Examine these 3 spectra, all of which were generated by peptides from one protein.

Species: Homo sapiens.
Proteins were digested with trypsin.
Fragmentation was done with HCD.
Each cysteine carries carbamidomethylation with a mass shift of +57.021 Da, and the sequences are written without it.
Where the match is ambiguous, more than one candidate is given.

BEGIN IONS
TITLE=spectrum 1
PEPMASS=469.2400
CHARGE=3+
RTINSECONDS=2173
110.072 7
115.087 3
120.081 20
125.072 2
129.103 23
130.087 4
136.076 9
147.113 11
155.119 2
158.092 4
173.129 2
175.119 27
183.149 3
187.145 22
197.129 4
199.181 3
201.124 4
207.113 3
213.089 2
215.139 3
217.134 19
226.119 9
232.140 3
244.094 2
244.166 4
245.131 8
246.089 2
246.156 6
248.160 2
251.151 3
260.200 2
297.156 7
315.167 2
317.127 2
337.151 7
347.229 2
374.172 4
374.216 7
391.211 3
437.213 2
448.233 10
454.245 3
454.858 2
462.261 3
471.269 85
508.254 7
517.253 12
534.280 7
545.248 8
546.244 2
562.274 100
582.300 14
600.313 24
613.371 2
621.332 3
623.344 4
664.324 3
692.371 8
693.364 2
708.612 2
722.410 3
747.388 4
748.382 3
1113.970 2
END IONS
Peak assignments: y1+ 175.12; y2+ 246.16; y3+ 374.22; y4+ 471.27; y5+ 600.31; y6+ 747.39; y9++ 508.25; b3+ 391.21; b4+ 448.23; b5+ 562.27; y1-NH3+ 158.09; y4-NH3+ 454.25; y5-H2O+ 582.30; b5-NH3+ 545.25; a5+ 534.28; internal-PF-CO 217.13; internal-PQ 226.12; internal-PF 245.13; internal-PQA 297.16; internal-PFE 374.17; imm(F) 120.08
Ranked matches:
1. RSFGNPFEPQAR [90%]

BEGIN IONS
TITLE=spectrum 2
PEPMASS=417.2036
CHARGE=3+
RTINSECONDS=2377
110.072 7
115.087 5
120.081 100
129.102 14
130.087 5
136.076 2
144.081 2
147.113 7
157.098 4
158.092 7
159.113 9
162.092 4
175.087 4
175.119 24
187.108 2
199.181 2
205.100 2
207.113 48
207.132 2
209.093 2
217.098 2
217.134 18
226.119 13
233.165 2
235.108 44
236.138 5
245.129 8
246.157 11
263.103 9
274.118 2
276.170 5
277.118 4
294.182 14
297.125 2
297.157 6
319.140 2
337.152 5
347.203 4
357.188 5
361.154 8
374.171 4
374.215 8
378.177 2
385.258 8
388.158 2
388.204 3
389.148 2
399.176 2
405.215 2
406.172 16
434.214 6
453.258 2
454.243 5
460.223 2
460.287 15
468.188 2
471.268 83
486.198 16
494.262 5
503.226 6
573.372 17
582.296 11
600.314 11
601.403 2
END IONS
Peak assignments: y1+ 175.12; y2+ 246.16; y3+ 374.22; y4+ 471.27; y4++ 236.14; y5+ 600.31; b2+ 235.11; b4+ 406.17; b5+ 503.23; y1-NH3+ 158.09; y3-NH3+ 357.19; y4-H2O+ 453.26; y4-NH3+ 454.24; y5-H2O+ 582.30; b2-H2O+ 217.10; b3-H2O+ 274.12; b4-H2O+ 388.16; b4-NH3+ 389.15; b5-NH3+ 486.20; a2+ 207.11; a4+ 378.18; internal-FG 205.10; internal-PF-CO 217.13; internal-PQ 226.12; internal-PF 245.13; internal-FE 277.12; internal-PQA 297.16; internal-FGN 319.14; internal-PFE 374.17; imm(F) 120.08
Ranked matches:
1. SFGNPFEPQAR [99%]

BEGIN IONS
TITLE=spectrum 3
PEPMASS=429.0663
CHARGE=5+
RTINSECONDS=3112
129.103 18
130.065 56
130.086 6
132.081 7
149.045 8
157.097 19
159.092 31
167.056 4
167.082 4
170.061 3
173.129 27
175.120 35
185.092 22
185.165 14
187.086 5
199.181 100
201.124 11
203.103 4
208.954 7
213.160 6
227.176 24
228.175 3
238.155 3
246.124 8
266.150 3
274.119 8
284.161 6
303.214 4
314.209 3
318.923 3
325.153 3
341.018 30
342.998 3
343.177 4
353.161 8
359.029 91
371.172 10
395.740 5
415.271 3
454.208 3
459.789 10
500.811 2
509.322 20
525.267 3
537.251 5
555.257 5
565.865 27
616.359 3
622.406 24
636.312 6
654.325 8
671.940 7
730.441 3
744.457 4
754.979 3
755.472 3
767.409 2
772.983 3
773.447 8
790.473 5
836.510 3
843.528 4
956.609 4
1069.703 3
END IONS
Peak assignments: y1+ 175.12; y2+ 303.21; y6+ 790.47; y6++ 395.74; y7++ 459.79; y8++ 509.32; y9++ 565.87; y10++ 622.41; y10+++ 415.27; y11++ 671.94; y13++ 772.98; b2+ 227.18; y6-NH3+ 773.45; y8-NH3++ 500.81; a2+ 199.18; internal-PS-CO 157.10; internal-PS-H2O 167.08; internal-TV-CO 173.13; internal-PS 185.09; internal-VI-CO 185.17; internal-TV 201.12; internal-TT 203.10; internal-VI 213.16; internal-SW-CO 246.12; internal-SW 274.12; internal-TVI 314.21; internal-PSW-H2O 353.16; internal-PSW 371.17; imm(W) 159.09
Ranked matches:
1. LIPSWTTVILVKSMLRKR [99%]

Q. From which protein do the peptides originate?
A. Calcium/calmodulin-dependent protein kinase kinase 1 (CAMKK1, Q8N5S9).

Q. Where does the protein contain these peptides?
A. LIPSWTTVILVKSMLRKR (440-457), RSFGNPFEPQAR (457-468), SFGNPFEPQAR (458-468).

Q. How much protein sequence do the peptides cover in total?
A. 29 of its 505 residues (6%).